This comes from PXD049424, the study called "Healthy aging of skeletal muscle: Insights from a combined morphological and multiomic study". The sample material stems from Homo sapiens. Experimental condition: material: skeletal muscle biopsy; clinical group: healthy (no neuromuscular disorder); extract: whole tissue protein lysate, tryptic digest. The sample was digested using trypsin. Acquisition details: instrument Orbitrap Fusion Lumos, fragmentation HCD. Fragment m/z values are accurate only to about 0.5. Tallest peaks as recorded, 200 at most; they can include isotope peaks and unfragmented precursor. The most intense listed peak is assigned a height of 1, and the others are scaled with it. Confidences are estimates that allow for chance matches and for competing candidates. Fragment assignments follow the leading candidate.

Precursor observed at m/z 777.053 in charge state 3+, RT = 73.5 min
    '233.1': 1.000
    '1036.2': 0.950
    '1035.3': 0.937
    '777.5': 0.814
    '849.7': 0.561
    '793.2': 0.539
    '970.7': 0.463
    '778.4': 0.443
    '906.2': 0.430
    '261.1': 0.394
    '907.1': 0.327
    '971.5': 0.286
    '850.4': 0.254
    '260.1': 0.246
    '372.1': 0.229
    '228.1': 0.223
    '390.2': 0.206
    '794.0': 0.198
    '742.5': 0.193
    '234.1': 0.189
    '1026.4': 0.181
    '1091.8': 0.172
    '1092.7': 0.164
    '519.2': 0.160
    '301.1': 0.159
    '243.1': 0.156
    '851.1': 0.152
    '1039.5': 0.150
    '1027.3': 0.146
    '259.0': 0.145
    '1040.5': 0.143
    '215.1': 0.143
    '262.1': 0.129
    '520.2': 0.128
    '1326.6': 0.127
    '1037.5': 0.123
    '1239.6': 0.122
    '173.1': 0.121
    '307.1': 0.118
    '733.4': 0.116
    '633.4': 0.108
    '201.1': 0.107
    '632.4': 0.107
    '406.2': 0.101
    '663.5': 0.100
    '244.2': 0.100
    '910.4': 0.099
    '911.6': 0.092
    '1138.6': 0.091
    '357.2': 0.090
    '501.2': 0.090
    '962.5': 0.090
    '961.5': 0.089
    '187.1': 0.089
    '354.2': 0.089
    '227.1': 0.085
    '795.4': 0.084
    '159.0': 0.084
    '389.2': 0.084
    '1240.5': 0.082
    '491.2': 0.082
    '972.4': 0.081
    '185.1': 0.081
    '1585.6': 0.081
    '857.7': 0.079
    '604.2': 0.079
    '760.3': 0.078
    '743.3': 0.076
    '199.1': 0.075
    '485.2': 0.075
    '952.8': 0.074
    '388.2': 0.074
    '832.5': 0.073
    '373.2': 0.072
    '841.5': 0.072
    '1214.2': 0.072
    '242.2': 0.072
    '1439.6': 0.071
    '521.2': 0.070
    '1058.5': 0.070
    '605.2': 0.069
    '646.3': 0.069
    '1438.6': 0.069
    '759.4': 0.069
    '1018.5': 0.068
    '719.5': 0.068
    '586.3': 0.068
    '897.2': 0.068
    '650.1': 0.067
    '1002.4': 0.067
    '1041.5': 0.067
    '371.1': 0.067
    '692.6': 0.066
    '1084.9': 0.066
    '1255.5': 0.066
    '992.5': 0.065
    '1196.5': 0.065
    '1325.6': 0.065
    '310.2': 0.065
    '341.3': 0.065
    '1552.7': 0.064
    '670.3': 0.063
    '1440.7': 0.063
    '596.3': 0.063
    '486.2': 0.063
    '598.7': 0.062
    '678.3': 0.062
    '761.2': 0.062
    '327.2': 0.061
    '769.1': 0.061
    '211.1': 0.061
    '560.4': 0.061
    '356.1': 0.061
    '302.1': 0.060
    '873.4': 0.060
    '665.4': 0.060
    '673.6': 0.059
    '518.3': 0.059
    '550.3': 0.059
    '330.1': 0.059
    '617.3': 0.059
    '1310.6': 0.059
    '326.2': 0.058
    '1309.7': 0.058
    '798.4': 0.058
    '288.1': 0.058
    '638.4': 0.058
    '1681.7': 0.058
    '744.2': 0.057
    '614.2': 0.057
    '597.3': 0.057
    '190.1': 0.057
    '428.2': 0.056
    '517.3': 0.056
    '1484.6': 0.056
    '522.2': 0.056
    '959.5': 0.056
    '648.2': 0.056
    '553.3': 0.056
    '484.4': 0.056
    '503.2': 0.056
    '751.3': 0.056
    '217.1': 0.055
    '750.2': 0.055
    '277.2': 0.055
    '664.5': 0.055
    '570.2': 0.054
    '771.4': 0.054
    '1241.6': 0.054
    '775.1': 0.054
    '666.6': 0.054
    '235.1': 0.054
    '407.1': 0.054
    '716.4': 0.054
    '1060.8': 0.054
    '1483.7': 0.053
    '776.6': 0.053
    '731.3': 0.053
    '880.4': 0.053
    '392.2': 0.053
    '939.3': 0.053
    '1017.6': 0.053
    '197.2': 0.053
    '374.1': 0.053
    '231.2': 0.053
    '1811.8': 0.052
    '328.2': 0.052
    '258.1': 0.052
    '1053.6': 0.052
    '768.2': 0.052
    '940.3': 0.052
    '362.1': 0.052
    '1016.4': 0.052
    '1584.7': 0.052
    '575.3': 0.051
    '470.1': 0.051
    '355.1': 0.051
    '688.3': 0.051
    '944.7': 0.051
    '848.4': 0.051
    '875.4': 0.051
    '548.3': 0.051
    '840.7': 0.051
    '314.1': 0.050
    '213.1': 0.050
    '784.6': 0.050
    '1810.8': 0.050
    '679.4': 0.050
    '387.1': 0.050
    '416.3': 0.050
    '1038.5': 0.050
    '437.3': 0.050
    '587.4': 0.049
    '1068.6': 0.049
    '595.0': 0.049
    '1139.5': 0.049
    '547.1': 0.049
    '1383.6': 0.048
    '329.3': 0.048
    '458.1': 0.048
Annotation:
y2 +IK: 260.1
y3 +E: 389.2
y4 +E: 518.3
y5 +Q: 646.3
y6 +S: 733.4
y7 +F: 880.4
y12: 1483.7
y12^2+: 742.5
y13 +T: 1584.7
y13^2+: 793.2
y14^2+ +L: 849.7
y15 +L: 1810.8
b2 +FL: 261.1
b3 +E: 390.2
b4 +E: 519.2
b5 +L: 632.4
y2-18: 242.2
y3-18: 371.1
y8-18: 1018.5
y16-18^2+: 961.5
a2: 233.1
a4: 491.2
b2-18 or y2-17: 243.1
b3-18 or y3-17: 372.1
b4-18 or y4-17: 501.2
y15^2+ or b15^2+: 906.2
y16^2+ or b16^2+: 970.7
b17^2+ or y17^2+: 1035.3
y18^2+ or b18^2+: 1091.8
y12 13C: 1484.6
Likeliest peptide: FLEELLTTQCDRFSQEEIK
Probability: 99%
Runners-up: none found
Modifications: none
Molecular formula: C102H161N25O35S
Calculated monoisotopic mass: 2328.1308 Da
Cleavages seen: 12 of 18
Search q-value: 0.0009
From protein: Myosin regulatory light chain 11 (MYL11, Q96A32)
Position in protein: 119-137
Organism: Homo sapiens
Precursor neutral mass: 2328.137 Da
Order taken from the database: F1-L2, T8-R12, I18-K19